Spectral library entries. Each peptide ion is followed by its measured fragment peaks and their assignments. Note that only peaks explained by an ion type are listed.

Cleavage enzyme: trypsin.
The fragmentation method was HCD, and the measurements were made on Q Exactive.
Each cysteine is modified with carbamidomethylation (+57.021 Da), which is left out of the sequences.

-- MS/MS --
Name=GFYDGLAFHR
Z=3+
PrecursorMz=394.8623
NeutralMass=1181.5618
MZ | Intensity | Ion
---: | ---: | ---:
86.097 | 62 | imm. L/I
110.072 | 5 | imm. H
120.081 | 100 | imm. F
136.076 | 74 | imm. Y
143.118 | 11 | int. GL-CO
158.093 | 3 | y_1-NH3+
171.113 | 5 | int. GL
175.119 | 25 | y_1+
177.102 | 90 | a_2+
205.098 | 10 | b_2+
251.103 | 13 | int. YD-CO
265.645 | 7 | y_4++
279.098 | 11 | int. YD
286.140 | 6 | int. DGL
312.179 | 10 | y_2+
322.185 | 4 | y_5++
336.119 | 14 | int. YDG
350.698 | 13 | y_6++
408.213 | 11 | y_7++
459.246 | 18 | y_3+
480.738 | 4 | y_8-H2O++
481.233 | 3 | y_8-NH3++
489.744 | 9 | y_8++
530.285 | 38 | y_4+
643.375 | 5 | y_5+
700.390 | 25 | y_6+
815.415 | 14 | y_7+
Estimated confidence: 0.99